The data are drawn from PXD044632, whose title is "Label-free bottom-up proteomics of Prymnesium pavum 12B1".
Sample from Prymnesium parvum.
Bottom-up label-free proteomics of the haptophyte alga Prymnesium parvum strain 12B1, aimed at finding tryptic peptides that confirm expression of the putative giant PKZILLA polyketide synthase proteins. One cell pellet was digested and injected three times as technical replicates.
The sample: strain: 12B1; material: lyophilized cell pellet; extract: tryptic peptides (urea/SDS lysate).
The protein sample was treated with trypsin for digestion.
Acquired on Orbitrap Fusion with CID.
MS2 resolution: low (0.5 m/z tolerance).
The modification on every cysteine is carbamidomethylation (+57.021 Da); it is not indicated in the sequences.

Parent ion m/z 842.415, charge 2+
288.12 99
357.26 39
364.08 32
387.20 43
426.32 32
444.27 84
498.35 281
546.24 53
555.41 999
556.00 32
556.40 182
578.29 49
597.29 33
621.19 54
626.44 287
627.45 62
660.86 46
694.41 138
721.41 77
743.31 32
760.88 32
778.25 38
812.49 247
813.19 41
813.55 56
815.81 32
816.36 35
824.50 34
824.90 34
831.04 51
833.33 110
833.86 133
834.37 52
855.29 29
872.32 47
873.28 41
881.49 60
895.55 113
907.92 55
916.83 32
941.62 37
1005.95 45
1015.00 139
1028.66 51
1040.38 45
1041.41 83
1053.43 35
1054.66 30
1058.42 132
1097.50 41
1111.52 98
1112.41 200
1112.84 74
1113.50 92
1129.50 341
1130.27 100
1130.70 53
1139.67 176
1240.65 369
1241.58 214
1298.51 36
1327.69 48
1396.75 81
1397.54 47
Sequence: LENSPDSEWAPGILR
Conf.: confident
Molecular formula: C74H114N20O25
Calculated monoisotopic mass: 1682.8264 Da
Matched intensity: 59%
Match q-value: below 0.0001
Species: Prymnesium parvum
Precursor neutral mass: 1682.815 Da
Order not shown by the fragments: L1-E2, P5-D6, P11-I13, L14-R15
Fragment assignments: 288.12 y2, 357.26 b3, 426.32 b4-H2O, 444.27 b4, 555.41 y5, 626.44 y6, 627.45 y6 iso1, 721.41 y13++, 743.31 b7, 812.49 y7, 833.33 prec-H2O++, 855.29 b8-NH3, 872.32 b8, 941.62 y8, 1028.66 y9, 1040.38 b9-H2O, 1041.41 b9-NH3, 1058.42 b9, 1111.52 b10-H2O, 1112.41 b10-NH3, 1129.50 b10, 1240.65 y11, 1241.58 y11 iso1, 1327.69 y12, 1396.75 b13